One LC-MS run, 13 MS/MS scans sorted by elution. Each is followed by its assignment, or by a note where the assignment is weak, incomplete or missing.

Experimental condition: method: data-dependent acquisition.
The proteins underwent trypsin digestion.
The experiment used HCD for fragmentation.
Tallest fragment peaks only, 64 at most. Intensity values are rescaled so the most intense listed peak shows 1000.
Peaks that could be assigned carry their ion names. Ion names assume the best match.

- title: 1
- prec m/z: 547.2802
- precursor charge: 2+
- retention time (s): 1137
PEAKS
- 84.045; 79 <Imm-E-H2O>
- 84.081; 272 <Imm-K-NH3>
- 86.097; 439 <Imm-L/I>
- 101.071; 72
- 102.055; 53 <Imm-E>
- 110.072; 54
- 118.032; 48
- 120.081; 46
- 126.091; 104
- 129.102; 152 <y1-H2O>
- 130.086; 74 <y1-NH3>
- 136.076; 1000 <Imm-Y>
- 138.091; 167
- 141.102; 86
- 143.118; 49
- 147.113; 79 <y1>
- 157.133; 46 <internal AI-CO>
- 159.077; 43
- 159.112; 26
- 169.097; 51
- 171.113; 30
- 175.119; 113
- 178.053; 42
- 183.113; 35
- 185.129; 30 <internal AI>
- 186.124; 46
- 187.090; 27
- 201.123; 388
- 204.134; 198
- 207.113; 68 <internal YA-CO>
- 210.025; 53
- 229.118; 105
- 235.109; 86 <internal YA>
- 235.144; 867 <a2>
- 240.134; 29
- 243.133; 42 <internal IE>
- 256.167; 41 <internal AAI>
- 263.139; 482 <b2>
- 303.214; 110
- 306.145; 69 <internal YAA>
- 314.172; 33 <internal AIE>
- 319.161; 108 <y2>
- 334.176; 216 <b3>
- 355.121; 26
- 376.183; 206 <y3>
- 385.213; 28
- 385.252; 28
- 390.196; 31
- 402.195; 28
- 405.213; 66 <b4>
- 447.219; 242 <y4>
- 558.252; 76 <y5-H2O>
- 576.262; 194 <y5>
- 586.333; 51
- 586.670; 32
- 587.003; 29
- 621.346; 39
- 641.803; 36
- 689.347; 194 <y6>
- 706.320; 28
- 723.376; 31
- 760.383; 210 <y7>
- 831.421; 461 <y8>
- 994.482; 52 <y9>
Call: VYAAIEAGD(cam)K, 0.75

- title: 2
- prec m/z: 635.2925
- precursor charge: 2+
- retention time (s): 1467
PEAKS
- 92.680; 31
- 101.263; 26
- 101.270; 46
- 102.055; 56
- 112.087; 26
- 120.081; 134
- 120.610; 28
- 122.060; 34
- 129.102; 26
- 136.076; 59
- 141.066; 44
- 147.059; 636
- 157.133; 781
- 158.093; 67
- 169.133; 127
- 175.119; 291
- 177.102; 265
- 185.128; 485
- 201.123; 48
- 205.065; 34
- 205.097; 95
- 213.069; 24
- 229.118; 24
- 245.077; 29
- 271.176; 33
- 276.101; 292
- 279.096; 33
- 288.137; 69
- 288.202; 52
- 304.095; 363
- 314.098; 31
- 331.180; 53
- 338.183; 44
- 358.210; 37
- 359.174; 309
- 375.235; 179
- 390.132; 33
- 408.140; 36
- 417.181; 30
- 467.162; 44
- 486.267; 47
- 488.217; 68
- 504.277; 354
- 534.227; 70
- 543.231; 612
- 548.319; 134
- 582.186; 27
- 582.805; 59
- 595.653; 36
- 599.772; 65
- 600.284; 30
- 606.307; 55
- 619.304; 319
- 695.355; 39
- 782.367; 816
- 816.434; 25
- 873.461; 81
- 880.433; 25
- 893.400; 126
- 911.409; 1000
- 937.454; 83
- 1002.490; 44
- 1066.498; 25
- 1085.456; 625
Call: unidentified

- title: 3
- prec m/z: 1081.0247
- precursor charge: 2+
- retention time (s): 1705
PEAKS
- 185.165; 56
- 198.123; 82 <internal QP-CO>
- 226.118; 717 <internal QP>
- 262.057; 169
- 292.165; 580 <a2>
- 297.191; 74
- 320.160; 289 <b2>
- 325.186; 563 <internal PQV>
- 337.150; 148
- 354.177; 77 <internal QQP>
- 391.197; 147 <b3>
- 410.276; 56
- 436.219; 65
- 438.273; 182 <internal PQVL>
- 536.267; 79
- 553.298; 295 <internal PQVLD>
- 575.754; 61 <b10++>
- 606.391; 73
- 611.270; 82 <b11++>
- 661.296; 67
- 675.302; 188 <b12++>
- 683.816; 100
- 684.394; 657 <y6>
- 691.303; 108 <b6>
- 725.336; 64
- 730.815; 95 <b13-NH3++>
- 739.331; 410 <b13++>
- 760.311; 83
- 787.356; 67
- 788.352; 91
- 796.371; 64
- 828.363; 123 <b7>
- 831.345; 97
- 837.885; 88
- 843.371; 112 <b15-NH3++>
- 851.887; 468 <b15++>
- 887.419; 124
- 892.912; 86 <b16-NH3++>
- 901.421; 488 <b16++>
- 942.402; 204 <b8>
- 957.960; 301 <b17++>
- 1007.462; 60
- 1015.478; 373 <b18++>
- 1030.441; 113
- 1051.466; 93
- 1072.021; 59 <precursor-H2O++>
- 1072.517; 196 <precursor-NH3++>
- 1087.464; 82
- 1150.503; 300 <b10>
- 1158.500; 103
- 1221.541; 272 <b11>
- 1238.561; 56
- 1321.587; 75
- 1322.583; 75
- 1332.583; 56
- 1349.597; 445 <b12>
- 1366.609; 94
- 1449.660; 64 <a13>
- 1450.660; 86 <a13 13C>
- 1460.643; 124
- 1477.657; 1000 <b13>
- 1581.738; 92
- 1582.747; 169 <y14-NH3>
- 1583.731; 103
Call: (cam)-VYAGNEHNHAAQQPQVLDI, 0.60

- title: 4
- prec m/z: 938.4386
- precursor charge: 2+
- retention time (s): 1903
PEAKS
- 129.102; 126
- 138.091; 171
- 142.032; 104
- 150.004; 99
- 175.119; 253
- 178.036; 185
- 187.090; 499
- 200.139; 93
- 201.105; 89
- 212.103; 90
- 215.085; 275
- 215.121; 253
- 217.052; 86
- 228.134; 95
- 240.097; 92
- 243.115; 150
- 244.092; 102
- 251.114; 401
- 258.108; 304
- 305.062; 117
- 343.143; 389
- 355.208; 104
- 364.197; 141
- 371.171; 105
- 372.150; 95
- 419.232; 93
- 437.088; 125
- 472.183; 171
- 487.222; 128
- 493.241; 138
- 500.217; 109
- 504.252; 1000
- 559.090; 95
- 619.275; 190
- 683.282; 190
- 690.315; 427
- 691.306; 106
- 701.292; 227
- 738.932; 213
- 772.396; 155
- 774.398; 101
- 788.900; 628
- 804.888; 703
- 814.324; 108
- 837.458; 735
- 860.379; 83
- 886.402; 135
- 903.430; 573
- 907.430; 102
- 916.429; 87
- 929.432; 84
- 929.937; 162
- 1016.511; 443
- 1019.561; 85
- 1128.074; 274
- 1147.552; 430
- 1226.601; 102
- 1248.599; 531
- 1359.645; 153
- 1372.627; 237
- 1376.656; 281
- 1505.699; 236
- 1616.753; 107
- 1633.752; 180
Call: no peptide assigned

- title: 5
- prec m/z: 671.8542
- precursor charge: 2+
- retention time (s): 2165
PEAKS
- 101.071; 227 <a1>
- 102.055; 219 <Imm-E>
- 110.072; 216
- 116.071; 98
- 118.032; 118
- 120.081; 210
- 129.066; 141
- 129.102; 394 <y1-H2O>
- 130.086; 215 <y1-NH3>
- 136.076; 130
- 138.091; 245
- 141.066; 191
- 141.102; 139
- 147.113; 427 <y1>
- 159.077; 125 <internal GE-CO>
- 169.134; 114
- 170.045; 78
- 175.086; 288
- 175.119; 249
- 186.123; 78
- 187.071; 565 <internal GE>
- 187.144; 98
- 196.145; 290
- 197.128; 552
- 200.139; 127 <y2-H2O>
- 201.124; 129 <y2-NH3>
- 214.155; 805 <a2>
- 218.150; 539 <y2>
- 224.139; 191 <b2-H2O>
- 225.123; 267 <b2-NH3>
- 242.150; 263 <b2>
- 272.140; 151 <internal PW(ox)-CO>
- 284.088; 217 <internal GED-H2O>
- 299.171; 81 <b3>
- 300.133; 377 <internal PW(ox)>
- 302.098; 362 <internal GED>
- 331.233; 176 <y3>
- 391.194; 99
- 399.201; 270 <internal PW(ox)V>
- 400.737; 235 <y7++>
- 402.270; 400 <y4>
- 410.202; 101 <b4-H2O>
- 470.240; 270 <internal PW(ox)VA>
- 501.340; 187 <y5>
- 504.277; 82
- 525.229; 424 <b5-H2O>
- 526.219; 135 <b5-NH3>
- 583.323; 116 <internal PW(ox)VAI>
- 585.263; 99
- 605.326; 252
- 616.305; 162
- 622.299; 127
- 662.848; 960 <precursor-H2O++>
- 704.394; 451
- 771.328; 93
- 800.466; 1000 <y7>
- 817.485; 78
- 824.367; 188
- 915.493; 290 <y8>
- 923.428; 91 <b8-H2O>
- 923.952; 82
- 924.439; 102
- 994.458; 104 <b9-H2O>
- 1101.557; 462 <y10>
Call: QLGEDPW(ox)VAIAK, 0.60; or QLGEDP(ox)WVAIAK, 0.15
The peaks do not settle the modification site.

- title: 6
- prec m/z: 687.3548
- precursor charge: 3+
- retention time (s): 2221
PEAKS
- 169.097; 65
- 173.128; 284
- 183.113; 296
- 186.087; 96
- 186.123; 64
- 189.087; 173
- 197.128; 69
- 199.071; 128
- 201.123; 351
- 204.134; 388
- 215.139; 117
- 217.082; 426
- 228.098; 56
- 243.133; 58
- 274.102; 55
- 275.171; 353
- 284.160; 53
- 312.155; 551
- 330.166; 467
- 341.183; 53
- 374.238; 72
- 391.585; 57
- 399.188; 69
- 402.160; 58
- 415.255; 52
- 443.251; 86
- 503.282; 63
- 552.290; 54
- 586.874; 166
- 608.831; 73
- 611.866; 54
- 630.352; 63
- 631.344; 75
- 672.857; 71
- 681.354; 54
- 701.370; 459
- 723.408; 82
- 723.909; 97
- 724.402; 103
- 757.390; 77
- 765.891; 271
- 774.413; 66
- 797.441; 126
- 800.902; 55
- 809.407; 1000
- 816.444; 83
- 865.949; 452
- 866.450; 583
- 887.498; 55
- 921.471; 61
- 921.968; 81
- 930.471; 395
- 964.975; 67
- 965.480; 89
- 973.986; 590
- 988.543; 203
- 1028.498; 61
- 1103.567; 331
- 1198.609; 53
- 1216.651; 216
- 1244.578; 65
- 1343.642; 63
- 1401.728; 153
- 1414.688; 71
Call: unidentified

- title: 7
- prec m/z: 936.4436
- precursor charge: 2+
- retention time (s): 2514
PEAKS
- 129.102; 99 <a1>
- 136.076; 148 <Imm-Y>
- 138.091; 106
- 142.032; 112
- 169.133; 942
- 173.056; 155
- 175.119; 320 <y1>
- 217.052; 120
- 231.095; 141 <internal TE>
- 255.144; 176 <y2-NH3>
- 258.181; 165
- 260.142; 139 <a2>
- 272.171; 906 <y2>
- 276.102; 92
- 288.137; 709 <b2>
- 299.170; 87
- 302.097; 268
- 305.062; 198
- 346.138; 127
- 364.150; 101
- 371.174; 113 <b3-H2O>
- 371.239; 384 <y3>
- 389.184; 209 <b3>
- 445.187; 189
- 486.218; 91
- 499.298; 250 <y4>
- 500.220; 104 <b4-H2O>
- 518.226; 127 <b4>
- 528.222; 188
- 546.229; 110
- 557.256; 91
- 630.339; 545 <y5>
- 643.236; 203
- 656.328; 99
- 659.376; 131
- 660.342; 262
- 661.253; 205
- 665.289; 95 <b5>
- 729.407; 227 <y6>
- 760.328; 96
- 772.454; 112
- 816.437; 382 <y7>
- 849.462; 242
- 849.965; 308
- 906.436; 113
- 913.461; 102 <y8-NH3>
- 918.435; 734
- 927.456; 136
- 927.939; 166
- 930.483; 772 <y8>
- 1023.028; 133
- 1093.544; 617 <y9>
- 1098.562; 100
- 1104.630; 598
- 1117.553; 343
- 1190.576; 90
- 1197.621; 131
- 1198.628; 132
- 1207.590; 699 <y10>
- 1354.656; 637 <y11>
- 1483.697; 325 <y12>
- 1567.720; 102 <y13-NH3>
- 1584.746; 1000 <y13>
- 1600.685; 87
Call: (carb)-LMTEFNYNSVMQVPR, 0.65

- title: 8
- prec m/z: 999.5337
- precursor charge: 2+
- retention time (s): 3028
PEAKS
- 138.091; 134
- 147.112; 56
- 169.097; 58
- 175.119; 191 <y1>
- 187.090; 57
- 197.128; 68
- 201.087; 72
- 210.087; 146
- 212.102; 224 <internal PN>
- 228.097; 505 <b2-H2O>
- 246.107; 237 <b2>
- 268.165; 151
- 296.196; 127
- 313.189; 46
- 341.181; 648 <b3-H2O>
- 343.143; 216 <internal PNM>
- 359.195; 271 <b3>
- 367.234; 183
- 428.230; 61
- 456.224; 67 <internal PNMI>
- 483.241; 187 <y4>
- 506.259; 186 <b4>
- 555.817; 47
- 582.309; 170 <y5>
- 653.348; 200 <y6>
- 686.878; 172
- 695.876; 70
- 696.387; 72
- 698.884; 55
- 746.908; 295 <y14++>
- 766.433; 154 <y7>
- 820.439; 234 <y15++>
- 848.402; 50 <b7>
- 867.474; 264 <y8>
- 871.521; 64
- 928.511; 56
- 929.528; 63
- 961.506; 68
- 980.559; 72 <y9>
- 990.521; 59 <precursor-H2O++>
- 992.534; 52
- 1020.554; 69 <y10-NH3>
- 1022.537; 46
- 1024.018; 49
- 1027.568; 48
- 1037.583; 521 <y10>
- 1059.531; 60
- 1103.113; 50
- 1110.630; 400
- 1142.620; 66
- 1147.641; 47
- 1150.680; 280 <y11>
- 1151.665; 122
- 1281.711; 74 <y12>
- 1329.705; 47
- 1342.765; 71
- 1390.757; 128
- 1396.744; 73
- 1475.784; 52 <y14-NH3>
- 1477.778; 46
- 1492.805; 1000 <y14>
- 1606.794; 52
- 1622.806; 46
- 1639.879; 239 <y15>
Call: (cam)-STIFPNMIGLTIAVHNGR, 0.75

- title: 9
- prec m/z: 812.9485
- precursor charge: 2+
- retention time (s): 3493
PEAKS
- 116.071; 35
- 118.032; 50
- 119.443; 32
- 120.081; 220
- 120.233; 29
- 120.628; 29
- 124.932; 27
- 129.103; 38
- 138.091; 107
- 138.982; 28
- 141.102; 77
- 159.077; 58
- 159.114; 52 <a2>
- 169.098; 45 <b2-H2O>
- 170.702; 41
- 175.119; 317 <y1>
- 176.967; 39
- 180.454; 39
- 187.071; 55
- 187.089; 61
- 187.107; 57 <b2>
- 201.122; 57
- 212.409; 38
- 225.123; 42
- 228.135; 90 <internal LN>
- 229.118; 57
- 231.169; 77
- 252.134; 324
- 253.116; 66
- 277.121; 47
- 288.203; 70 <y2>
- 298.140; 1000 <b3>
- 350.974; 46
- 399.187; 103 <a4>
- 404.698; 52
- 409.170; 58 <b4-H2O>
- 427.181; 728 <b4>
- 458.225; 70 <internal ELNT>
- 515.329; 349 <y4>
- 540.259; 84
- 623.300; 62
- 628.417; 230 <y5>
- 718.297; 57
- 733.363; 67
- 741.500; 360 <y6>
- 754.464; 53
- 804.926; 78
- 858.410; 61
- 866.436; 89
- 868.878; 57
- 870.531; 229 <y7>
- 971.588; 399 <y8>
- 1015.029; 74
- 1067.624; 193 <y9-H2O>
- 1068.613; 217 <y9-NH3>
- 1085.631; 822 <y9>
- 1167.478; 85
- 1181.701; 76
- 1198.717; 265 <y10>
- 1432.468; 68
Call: SVE(-h2o)ELNTELLNLLR, 0.75; or S(-h2o)VEELNTELLNLLR, 0.10
The peaks do not settle the modification site.

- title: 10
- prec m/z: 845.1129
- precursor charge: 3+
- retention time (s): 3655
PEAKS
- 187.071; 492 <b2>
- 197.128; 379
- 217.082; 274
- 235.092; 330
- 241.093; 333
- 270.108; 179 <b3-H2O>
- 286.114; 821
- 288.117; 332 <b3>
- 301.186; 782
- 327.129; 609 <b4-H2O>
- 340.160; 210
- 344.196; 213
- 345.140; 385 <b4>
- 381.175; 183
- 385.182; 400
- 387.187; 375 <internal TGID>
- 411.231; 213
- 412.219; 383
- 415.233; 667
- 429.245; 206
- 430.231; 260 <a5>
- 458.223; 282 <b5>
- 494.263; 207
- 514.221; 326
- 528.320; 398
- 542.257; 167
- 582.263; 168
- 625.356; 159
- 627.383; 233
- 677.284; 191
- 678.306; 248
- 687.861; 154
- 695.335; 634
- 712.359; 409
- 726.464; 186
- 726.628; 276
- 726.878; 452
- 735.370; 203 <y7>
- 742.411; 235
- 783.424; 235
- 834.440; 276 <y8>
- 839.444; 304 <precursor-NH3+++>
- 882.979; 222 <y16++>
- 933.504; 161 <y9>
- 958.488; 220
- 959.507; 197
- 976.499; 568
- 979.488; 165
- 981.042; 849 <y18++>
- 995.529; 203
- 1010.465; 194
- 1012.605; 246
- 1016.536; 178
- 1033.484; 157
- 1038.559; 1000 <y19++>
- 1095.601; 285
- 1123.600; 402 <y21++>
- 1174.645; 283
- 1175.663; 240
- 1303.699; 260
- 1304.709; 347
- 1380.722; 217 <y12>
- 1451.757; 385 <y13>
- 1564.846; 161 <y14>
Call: DATGIDPVSLIAFDK(cam)VVMTADAVK, 0.45; or DATGIDPVSLIAFD(cam)KVVMTADAVK, 0.25
The peaks do not settle the modification site.

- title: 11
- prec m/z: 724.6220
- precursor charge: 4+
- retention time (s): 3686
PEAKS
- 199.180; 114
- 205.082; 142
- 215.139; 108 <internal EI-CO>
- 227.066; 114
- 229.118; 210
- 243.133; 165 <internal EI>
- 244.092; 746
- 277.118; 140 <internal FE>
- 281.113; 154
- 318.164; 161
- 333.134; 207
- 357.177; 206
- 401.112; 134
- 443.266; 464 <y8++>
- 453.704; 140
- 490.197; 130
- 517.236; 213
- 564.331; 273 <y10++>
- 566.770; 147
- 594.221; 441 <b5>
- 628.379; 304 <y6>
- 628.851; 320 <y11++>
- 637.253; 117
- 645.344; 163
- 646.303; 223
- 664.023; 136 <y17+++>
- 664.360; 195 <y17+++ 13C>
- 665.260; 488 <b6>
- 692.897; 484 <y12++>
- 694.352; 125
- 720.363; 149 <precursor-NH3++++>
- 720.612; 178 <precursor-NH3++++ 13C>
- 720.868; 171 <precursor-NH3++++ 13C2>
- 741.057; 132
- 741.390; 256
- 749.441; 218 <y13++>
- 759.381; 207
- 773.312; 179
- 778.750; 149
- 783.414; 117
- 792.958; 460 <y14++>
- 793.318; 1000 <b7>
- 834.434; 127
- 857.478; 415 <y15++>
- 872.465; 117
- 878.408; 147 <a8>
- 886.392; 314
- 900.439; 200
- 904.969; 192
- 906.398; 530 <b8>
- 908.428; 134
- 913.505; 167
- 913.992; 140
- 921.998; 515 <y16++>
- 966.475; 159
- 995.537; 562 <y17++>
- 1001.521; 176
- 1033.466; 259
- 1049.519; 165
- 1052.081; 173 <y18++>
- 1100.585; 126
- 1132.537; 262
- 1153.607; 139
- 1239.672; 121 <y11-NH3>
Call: M(ox)T(-h2o)ESFAQLFEESLKEIETRPGSIVR, 0.40; or M(ox)TE(-h2o)SFAQLFEESLKEIETRPGSIVR, 0.30; or M(ox)TES(-h2o)FAQLFEESLKEIETRPGSIVR, 0.20
The peaks do not settle the modification site.

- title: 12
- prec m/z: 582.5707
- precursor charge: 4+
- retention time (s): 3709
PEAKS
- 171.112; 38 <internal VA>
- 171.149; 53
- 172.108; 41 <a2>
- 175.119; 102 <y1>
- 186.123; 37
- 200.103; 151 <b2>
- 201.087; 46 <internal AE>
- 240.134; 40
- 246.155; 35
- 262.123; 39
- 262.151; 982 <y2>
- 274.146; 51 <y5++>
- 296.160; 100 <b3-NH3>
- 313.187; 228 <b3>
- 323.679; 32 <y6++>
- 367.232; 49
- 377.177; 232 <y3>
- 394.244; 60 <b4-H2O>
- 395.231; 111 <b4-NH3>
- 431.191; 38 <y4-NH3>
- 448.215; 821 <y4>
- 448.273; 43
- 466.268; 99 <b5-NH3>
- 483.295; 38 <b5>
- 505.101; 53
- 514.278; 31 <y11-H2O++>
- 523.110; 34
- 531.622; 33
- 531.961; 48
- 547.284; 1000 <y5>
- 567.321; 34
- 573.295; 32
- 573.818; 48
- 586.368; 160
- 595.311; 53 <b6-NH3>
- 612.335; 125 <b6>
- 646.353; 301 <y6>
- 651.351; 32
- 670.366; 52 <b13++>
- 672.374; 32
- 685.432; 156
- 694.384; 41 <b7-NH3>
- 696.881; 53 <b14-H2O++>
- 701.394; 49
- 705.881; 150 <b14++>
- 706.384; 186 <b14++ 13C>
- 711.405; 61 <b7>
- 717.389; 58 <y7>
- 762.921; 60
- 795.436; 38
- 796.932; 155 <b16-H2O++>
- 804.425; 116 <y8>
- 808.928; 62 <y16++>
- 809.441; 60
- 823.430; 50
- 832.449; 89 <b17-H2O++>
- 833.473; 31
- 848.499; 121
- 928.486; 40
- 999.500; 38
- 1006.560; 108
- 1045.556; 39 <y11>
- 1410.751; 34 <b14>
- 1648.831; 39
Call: QAIVAEVSEVAK(cam)GALSAVVADSR, 0.40; or QAIVAEVSE(cam)VAKGALSAVVADSR, 0.30
The peaks do not settle the modification site.

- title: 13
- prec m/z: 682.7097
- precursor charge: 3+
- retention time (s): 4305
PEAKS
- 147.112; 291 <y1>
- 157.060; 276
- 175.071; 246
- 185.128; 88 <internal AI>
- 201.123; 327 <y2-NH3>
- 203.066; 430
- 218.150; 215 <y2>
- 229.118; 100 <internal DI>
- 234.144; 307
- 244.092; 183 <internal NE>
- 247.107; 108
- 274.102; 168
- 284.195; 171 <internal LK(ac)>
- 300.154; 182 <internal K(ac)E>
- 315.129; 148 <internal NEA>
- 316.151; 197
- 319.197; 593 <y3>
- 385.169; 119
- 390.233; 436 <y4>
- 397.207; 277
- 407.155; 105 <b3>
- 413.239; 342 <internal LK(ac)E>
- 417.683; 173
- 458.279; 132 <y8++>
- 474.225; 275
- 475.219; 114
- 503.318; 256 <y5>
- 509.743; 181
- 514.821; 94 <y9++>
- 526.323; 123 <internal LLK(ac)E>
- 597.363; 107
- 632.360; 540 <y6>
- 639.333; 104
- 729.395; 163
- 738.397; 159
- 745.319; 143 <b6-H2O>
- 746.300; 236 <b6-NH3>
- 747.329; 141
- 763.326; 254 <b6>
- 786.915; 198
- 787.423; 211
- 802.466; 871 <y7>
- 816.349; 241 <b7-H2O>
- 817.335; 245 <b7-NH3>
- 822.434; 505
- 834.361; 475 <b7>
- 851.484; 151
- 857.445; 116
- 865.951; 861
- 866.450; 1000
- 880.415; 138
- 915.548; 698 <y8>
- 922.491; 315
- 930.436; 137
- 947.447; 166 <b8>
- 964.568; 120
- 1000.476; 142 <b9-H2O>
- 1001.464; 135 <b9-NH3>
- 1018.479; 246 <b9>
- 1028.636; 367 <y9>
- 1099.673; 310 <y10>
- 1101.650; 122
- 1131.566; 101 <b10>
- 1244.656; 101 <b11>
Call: QYDINEAIALLK(ac)ELATAK, 0.90